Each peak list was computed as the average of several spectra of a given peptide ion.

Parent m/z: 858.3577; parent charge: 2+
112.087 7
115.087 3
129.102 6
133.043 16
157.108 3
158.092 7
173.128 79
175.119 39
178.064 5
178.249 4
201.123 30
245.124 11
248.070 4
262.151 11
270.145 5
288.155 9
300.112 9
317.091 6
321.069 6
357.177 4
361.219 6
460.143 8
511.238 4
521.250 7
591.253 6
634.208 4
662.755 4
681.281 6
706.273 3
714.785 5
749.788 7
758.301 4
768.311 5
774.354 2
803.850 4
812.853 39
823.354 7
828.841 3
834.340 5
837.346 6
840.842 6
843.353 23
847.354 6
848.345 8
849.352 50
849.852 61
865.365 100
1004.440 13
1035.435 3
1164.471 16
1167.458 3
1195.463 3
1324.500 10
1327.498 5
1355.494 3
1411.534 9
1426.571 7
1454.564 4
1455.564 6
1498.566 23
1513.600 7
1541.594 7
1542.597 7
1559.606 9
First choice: SISSC[+57.0215]C[+57.0215]RPSC[+57.0215]C[+57.0215]VSR, probability 0.99
Modified residues: carbamidomethylation on C5, carbamidomethylation on C6, carbamidomethylation on C10 and carbamidomethylation on C11
Formula: C63H110N24O24S4
Calculated mass: 1714.7008 Da
Backbone bonds with an ion: 11 of 13
From protein: Keratin-associated protein 4-6 (KRTAP4-6, Q9BYQ5)
Protein positions: 110-123
Residues the ladder does not order: S1-I2, S4-C5
Fragment annotation: y1 (175.12), y2 (262.15), y3 (361.22), y4 (521.25), y5 (681.28), y6 (768.31), y7 (865.37), y8(2+) (511.24), y9(2+) (591.25), y11(2+) (714.79), y12(2+) (758.30), b2 (201.12), b3 (288.16), b9 (1035.44), b10 (1195.46), b11 (1355.49), b12 (1454.56), b13 (1541.59), y1-H2O (157.11), y1-NH3 (158.09), y2-NH3 (245.12), y7-H2O (847.35), y7-NH3 (848.35), y8-NH3 (1004.44), y9-NH3 (1164.47), y10-NH3 (1324.50), y10-NH3(2+) (662.76), y11-NH3 (1411.53), y11-NH3(2+) (706.27), y12-NH3 (1498.57), y12-NH3(2+) (749.79), b3-H2O (270.15), b4-H2O (357.18), a2 (173.13), a10 (1167.46), a11 (1327.50), a12 (1426.57), a13 (1513.60), p-H2O(2+) (849.35), p-NH3(2+) (849.85), int(SC[+57.0215]) (248.07), int(C[+57.0215]C[+57.0215]) (321.07), R-NH3 immonium (112.09), C(cam) immonium (133.04), b12 13C (1455.56), b13 13C (1542.60)

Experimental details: Sample species: Homo sapiens. The peptide ions were fragmented by HCD.